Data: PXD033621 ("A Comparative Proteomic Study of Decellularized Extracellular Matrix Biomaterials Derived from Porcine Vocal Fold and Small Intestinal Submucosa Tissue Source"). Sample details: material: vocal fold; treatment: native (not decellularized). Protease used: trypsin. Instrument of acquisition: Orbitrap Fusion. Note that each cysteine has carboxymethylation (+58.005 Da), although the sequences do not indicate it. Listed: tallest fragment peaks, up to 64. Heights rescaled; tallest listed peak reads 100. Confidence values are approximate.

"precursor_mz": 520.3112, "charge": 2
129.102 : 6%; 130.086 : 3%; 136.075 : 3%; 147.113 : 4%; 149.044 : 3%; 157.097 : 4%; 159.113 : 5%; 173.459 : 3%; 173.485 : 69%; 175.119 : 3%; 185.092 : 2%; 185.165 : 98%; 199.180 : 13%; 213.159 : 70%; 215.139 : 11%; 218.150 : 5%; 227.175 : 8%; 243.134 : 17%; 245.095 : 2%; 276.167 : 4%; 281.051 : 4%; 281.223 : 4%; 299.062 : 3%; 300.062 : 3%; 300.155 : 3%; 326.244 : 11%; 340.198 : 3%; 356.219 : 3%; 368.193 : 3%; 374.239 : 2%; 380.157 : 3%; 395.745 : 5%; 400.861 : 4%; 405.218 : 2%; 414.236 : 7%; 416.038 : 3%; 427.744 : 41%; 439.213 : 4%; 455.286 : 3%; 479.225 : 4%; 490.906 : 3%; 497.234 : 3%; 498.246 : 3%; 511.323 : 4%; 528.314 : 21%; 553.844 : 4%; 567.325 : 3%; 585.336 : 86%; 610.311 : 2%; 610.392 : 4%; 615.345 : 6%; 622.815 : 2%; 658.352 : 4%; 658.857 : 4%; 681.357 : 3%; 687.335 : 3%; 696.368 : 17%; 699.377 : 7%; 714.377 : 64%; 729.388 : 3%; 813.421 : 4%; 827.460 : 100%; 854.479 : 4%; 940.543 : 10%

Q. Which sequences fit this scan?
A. VLLEGPGGVAK
ID confidence: 99%
Not ruled out: none

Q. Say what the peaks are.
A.
129.102	y1-H2O
130.086	y1-NH3
147.113	y1
157.097	int. GV
185.165	a2
199.180	int. LL-CO
213.159	b2
215.139	int. LE-CO
218.150	y2
227.175	int. LL
243.134	int. LE
300.155	int. LEG
326.244	b3
356.219	int. LLE
374.239	y4
414.236	y9++
455.286	b4
528.314	y6
585.336	y7
696.368	y8-H2O
714.377	y8
827.460	y9
940.543	y10

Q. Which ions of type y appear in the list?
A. y1, y2, y4, y6, y7, y8, y9 and y10.

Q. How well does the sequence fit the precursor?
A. The calculated m/z is 520.3109, so the error is +0.5 ppm.

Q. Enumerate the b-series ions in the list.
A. b2, b3 and b4.

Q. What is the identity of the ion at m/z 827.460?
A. The ion y9 gives the peak at m/z 827.460; it corresponds to the last 9 residues (LEGPGGVAK), charge 1+.